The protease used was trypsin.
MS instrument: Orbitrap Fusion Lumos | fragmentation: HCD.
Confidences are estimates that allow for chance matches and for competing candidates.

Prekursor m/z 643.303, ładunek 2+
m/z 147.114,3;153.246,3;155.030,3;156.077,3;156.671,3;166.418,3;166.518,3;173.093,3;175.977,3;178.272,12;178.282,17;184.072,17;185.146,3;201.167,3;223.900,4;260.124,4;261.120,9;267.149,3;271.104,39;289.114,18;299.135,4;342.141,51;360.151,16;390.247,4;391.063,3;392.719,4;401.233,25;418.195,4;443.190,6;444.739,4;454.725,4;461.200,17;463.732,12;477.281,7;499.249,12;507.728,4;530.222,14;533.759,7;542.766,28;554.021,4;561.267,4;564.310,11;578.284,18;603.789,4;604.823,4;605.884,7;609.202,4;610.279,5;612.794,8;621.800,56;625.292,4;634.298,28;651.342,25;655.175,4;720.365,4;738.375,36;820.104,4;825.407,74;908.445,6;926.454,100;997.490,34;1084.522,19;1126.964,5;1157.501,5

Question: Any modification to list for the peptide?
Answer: Affirmative: carbamylation on the N-terminus.

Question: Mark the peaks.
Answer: [(147.114, "y1"), (390.247, "y3"), (477.281, "y4"), (564.310, "y5"), (651.342, "y6"), (738.375, "y7"), (825.407, "y8"), (926.454, "y9"), (463.732, "y9^2"), (997.490, "y10"), (499.249, "y10^2"), (1084.522, "y11"), (542.766, "y11^2"), (578.284, "y12^2"), (289.114, "b3"), (360.151, "b4"), (461.200, "b5"), (720.365, "y7-H2O"), (908.445, "y9-H2O"), (454.725, "y9-H2O^2"), (533.759, "y11-H2O^2"), (184.072, "b2-H2O"), (271.104, "b3-H2O"), (342.141, "b4-H2O"), (443.190, "b5-H2O"), (530.222, "b6-H2O"), (261.120, "a3"), (634.298, "parent-H2O^2"), (173.093, "int(AT)"), (260.124, "int(SAT)")]

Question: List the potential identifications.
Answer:
  [Carbamyl]-SASATSSSSSSRK (90%)

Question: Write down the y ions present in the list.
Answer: y1, y3, y4, y5, y6, y7, y8, y9, y10, y11 and y12.

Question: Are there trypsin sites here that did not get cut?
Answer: Yes, 1; the enzyme did not cut after R12.